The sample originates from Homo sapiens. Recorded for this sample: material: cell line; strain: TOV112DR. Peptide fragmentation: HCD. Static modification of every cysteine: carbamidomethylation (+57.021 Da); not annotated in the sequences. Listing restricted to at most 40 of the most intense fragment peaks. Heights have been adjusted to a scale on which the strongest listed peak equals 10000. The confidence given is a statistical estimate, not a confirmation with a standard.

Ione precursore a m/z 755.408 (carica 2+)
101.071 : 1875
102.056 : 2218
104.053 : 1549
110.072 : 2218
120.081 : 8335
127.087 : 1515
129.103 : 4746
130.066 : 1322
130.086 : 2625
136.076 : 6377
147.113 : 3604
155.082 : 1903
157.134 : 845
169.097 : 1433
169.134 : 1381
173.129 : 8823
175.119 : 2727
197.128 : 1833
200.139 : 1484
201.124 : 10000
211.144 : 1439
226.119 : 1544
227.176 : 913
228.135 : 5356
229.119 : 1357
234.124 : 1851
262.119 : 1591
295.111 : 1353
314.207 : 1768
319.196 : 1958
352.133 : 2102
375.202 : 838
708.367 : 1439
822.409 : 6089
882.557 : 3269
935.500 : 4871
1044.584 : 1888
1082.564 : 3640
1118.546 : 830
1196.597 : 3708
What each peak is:
- 147.113: y1
- 319.196: y3
- 708.367: y6
- 822.409: y7
- 935.500: y8
- 1082.564: y9
- 1196.597: y10
- 201.124: b2
- 314.207: b3
- 129.103: y1-H2O
- 130.086: y1-NH3
- 200.139: y2-H2O
- 173.129: a2
- 227.176: internal LL
- 228.135: internal LN
- 234.124: internal NF-CO
- 262.119: internal NF
- 375.202: internal LNF
- 101.071: Imm-Q
- 120.081: Imm-F
Plausible peptides:
- SLLNFLNNFQTAK (confidence 0.99)
Modified residues: none; Calculated monoisotopic mass: 1508.7987 Da; Organism: Homo sapiens